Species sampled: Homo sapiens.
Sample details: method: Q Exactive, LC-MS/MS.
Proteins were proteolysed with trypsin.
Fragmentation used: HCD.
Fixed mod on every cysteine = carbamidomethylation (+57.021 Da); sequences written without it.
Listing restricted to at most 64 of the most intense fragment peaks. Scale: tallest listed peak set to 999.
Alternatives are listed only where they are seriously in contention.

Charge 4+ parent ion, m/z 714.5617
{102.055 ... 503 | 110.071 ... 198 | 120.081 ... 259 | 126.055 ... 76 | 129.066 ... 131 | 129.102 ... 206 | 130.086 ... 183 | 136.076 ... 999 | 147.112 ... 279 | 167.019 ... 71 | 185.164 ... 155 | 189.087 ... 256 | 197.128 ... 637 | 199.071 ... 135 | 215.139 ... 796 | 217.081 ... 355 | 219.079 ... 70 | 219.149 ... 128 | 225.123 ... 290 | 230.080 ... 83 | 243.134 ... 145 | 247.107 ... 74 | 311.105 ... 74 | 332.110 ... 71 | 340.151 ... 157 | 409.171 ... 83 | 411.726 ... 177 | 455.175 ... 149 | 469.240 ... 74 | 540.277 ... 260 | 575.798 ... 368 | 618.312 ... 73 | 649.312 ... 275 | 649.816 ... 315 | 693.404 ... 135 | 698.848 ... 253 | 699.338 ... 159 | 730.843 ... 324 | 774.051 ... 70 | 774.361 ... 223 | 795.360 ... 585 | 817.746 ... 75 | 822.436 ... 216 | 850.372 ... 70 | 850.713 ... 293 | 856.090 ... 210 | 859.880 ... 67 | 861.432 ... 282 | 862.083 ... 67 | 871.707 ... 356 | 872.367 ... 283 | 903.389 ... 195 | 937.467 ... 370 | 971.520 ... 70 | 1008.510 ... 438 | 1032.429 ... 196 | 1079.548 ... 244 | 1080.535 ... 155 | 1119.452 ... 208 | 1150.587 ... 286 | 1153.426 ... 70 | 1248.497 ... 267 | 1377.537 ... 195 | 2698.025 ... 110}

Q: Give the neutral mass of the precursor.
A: 2854.218 Da, which is the difference m/z − 1.00728 multiplied by 4.

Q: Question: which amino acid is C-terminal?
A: Lysine, K.

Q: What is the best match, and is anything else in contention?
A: ELDDYREESEEYM[+15.9949]AAADEYNRLK
Match confidence: secure

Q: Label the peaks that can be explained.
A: 102.055 -> a1; 129.102 -> y1-H2O; 130.086 -> y1-NH3; 136.076 -> Imm-Y; 147.112 -> y1; 189.087 -> internal-ES-CO; 199.071 -> internal-ES-H2O; 215.139 -> a2; 217.081 -> internal-ES; 219.079 -> internal-M[+15.9949]A; 225.123 -> b2-H2O; 243.134 -> b2; 311.105 -> internal-YM[+15.9949]; 340.151 -> b3-H2O; 411.726 -> y6^2; 455.175 -> b4-H2O; 469.240 -> y7^2; 540.277 -> y9^2; 575.798 -> y10^2; 649.312 -> y11^2; 649.816 -> y11^2 13C; 693.404 -> y5; 698.848 -> y12-CH4SO^2; 730.843 -> y12^2; 795.360 -> y13^2; 822.436 -> y6; 859.880 -> y14^2; 871.707 -> y21^3; 903.389 -> y15^2; 937.467 -> y7; 1008.510 -> y8; 1032.429 -> y17^2; 1079.548 -> y9; 1119.452 -> b9-H2O; 1150.587 -> y10; 1248.497 -> b10-H2O; 1377.537 -> b11-H2O

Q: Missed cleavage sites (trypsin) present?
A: 2 missed, following R6 and R21.

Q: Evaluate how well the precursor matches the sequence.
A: Since the calculated m/z is 714.5633, the error works out to -2.2 ppm.

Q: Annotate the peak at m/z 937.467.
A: m/z: 937.467 | Ion: y7 | Description: the last 7 residues (DEYNRLK), charge 1+

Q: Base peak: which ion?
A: mz=136.076; ion=Imm-Y; description=the immonium ion of tyrosine